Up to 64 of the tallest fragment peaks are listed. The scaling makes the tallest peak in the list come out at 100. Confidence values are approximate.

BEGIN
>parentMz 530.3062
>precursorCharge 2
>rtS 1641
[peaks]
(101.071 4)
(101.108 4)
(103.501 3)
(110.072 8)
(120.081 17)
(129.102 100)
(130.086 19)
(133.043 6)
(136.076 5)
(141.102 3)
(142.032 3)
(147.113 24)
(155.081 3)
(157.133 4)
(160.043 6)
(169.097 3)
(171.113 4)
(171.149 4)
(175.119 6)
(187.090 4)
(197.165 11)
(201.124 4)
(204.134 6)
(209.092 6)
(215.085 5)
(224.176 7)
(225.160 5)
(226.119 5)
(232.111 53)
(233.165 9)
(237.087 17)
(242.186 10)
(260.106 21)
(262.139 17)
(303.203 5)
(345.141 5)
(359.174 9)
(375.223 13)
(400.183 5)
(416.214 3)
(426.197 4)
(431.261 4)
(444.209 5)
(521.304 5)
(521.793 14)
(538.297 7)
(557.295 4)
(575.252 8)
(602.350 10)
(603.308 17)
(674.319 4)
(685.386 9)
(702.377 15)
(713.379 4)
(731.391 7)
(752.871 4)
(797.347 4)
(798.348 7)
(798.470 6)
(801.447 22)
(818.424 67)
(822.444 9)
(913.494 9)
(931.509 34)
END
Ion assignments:
101.108: a1
129.102: y1-18
130.086: y1-17
147.113: y1
224.176: b2-18
225.160: b2-17
242.186: b2
262.139: y2
345.141: internal-SEAG
375.223: y3
521.304: parent-18^2+
521.793: parent-17^2+
602.350: y6
685.386: b7
713.379: y7-18
731.391: y7
798.470: b8
818.424: y8
913.494: b9
931.509: y9
First choice: KLSEAGVLDK
Estimated probability: 0.99
Competing matches: -
PTMs: none; Elemental formula: C46H82N12O16; Precursor mass error: +0.6 ppm; Explained intensity: 51%; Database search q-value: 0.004; Order not shown by the fragments: A5-V7

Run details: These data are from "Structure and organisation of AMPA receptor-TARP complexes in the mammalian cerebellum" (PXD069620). Taxon: Sus scrofa domesticus. Sample details: material: cerebellar synaptosome AMPA receptor complexes; treatment: GluA4 nanobody (Nb74) pull-down. enzyme=trypsin. Data were collected with HCD fragmentation on Q Exactive Plus.